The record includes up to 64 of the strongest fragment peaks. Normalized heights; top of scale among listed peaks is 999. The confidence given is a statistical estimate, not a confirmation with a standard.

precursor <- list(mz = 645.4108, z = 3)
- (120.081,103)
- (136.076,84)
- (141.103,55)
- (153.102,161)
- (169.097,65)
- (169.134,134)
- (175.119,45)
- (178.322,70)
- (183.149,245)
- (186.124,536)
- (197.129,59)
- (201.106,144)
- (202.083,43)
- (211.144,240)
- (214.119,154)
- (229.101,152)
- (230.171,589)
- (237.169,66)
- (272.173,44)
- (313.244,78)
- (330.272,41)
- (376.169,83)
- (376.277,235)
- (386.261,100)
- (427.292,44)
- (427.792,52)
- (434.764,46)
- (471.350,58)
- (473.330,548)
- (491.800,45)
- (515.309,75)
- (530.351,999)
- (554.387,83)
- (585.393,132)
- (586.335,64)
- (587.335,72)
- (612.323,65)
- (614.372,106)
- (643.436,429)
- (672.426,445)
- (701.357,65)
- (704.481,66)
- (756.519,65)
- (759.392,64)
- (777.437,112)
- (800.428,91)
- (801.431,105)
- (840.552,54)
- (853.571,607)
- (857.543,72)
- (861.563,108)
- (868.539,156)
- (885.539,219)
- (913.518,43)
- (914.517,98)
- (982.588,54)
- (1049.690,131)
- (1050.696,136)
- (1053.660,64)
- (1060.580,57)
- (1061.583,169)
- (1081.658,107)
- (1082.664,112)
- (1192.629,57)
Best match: NVSNLK(tmt)PVPLIGPK(tmt) (confidence 99%)
Modified residues: a TMT 6/10/11-plex tag on K6 and a TMT 6/10/11-plex tag on K14
Precursor error: -1.3 ppm
Matched intensity: 70%
Bond coverage: 9 of 13
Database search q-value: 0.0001
From protein: Saccharopine dehydrogenase-like oxidoreductase (SCCPDH, Q8NBX0)
Protein positions: 215-228
Taxon: Homo sapiens
Residues whose order the peaks leave open: N1-V2, S3-K6
Assignments: {"y1": 376.277, "y2": 473.330, "y2(2+)": 237.169, "y3": 530.351, "y4": 643.436, "y5": 756.519, "y6": 853.571, "y6(2+)": 427.292, "y8": 1049.690, "b2": 214.119, "b6": 885.539, "b7": 982.588, "b7(2+)": 491.800, "b8": 1081.658, "b6-NH3(2+)": 434.764, "a2": 186.124, "a6": 857.543, "a8": 1053.660, "internal PV-CO": 169.134, "internal PL-CO": 183.149, "internal PV": 197.129, "internal SN": 202.083, "internal PL": 211.144, "internal LK(tmt)": 471.350, "internal K(tmt)PV": 554.387, "internal NLK(tmt)": 585.393, "internal SNLK(tmt)": 672.426, "intact tag": 230.171, "y8 M+1": 1050.696, "b8 M+1": 1082.664}

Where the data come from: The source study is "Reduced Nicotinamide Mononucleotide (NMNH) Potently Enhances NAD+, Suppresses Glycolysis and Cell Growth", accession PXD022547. Sample organism: Homo sapiens. Recorded for this sample: material: cultured cells. Proteins were proteolysed with trypsin. Note that the data were acquired on Orbitrap Fusion Lumos with HCD fragmentation.